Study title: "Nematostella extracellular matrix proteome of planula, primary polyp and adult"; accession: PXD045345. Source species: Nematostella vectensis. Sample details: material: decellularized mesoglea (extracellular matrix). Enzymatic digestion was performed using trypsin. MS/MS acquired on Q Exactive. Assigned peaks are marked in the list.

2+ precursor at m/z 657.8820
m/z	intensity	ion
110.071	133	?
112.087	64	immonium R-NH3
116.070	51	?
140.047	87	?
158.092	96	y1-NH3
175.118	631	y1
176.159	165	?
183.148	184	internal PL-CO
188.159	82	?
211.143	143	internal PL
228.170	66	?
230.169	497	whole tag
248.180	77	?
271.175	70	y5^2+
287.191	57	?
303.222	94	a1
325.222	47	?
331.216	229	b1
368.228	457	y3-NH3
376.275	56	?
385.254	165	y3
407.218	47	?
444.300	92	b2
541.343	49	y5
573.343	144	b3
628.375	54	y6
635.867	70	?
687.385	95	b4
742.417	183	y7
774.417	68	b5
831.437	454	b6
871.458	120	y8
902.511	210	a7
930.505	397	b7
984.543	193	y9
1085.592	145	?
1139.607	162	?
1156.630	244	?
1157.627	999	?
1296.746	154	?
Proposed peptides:
1) (+229.16)-TLENSGVPLR 0.99
Intensity explained: 64%
Backbone bonds with an ion: 8 of 9
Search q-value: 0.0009
From protein: Rho GTPase-activating protein 12 (NEMVEDRAFT_v1g231755, A7RG61)
Observed mass: 1313.749 Da
Order not fixed by the main ion series: P8-L9